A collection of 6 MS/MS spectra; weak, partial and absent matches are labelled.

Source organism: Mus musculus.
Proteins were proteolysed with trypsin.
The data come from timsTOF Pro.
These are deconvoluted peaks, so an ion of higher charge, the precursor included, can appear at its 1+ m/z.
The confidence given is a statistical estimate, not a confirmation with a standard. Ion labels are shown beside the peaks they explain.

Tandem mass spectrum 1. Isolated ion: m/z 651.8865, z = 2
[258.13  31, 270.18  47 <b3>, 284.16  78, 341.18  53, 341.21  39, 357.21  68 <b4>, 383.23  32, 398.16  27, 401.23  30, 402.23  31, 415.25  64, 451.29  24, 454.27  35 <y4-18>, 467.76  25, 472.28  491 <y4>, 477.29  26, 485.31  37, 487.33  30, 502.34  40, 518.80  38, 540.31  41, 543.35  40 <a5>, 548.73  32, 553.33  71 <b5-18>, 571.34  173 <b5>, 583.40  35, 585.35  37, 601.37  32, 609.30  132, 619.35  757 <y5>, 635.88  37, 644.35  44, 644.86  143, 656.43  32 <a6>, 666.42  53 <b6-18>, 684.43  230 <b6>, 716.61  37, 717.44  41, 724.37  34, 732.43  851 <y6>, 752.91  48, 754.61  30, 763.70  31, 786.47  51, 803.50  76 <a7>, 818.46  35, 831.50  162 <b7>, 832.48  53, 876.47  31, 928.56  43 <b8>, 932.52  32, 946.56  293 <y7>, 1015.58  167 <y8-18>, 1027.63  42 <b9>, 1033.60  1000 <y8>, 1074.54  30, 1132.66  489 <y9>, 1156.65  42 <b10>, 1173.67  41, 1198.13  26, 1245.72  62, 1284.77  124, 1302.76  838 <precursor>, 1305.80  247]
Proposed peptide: GLVSK[hydroxyisobutyryl]IFPVEK
Confidence: highly likely
Could also be: none in contention
Chemical formula: C62H103N13O17; Bond coverage: 9 of 10; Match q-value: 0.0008; Order not fixed by the main ion series: G1-L2

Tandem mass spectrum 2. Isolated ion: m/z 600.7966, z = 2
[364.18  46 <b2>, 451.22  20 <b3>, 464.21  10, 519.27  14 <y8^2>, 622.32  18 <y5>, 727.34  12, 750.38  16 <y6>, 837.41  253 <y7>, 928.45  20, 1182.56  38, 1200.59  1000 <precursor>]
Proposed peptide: YK[Lactyl]SQFEAQK
Confidence: more likely than not
Could also be: none in contention

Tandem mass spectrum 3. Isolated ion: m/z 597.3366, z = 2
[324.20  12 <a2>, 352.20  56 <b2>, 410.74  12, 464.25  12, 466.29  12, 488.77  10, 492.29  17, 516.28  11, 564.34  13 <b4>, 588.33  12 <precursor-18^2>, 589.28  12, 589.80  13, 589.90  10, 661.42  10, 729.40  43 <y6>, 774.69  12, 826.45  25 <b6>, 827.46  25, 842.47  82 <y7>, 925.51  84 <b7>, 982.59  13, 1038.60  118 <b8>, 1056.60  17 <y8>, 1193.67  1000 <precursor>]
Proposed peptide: HK[hydroxyisobutyryl]LVDFVIH
Confidence: highly likely
Could also be: none in contention
Chemical formula: C57H88N14O14; Bond coverage: 7 of 8; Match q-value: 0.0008; Order not fixed by the main ion series: D5-F6

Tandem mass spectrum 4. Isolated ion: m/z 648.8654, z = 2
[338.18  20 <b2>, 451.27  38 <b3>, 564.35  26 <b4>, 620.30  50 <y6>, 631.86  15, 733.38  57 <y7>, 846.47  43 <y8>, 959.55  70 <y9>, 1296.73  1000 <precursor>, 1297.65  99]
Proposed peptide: K[Lactyl]HLIIGVSSDR
Confidence: about even
Could also be: none in contention

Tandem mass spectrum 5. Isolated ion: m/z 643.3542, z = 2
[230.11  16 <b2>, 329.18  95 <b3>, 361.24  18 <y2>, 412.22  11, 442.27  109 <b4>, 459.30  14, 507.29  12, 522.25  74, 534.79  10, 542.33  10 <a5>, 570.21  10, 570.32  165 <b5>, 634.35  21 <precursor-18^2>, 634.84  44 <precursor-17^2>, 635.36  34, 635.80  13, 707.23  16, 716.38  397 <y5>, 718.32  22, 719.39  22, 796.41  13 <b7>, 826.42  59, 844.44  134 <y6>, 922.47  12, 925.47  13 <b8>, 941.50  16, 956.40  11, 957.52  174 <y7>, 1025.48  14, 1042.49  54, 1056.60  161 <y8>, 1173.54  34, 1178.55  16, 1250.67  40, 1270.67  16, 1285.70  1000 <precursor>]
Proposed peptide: TQVLQPEEK[hydroxyisobutyryl]K
Confidence: more likely than not
Could also be: TQVLQPEEKK[hydroxyisobutyryl], less likely
The doubt is over which residue is modified.

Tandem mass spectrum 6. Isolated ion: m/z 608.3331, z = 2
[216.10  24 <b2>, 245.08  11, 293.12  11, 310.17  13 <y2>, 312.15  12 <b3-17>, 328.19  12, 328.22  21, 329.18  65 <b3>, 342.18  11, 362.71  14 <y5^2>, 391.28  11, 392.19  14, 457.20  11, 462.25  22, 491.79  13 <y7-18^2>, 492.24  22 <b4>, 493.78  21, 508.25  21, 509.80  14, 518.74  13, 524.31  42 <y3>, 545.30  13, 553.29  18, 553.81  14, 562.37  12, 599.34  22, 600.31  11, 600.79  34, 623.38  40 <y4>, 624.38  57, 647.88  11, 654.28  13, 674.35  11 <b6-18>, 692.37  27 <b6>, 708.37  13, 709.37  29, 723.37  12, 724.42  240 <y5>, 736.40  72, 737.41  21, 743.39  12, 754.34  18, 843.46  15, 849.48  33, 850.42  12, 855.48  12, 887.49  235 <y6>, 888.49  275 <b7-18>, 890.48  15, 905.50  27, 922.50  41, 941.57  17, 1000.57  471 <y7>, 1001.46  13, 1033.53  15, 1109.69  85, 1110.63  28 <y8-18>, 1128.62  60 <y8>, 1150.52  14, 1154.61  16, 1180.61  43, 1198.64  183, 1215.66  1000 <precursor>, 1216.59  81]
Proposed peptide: SQLYTVK[hydroxyisobutyryl]YK
Confidence: highly likely
Could also be: none in contention
Chemical formula: C57H90N12O17; Bond coverage: 7 of 8; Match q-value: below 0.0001; Order not fixed by the main ion series: Y8-K9